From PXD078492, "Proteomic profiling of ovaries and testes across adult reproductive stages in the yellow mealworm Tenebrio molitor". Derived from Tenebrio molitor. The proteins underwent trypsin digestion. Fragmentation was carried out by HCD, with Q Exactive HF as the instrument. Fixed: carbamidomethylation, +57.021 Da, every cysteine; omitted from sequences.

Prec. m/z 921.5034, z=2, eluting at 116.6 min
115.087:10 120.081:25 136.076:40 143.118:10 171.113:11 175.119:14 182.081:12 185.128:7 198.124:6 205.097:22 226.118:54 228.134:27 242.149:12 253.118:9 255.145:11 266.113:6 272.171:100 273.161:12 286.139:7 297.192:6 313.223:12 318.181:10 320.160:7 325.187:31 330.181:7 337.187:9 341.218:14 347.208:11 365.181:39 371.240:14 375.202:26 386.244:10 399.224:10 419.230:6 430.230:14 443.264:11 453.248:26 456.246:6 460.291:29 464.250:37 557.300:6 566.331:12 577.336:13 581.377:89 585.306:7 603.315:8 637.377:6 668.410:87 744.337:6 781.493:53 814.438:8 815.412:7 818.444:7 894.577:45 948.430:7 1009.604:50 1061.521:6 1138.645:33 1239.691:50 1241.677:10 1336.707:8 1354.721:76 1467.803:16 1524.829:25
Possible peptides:
* FGLGLDTEDLLSPLVPR: very strong
Modifications: none
Theoretical neutral mass: 1840.9935 Da
Error: -0.7 ppm
Bonds covered: 14 of 16
Source protein: Uncharacterized protein (GEV33_004756, A0A8J6HFV5)
Taxon: Tenebrio molitor
Measured neutral mass: 1840.992 Da
Peak labels:
115.087 10 none
120.081 25 immonium F
136.076 40 none
143.118 10 int(GL-CO)
171.113 11 int(GL)
175.119 14 y1
182.081 12 none
185.128 7 none
198.124 6 none
205.097 22 b2
226.118 54 none
228.134 27 int(GLG)
242.149 12 none
253.118 9 none
255.145 11 y2-NH3
266.113 6 none
272.171 100 y2
273.161 12 none
286.139 7 int(GLD)
297.192 6 none
313.223 12 none
318.181 10 b3
320.160 7 none
325.187 31 none
330.181 7 none
337.187 9 none
341.218 14 int(GLGL)
347.208 11 a4
365.181 39 none
371.240 14 y3
375.202 26 b4
386.244 10 none
399.224 10 int(LGLD)
419.230 6 none
430.230 14 none
443.264 11 none
453.248 26 none
456.246 6 none
460.291 29 none
464.250 37 none
557.300 6 none
566.331 12 none
577.336 13 none
581.377 89 y5
585.306 7 b6-H2O
603.315 8 b6
637.377 6 none
668.410 87 y6
744.337 6 none
781.493 53 y7
814.438 8 none
815.412 7 none
818.444 7 none
894.577 45 y8
948.430 7 b9
1009.604 50 y9
1061.521 6 b10
1138.645 33 y10
1239.691 50 y11
1241.677 10 none
1336.707 8 y12-H2O
1354.721 76 y12
1467.803 16 y13
1524.829 25 y14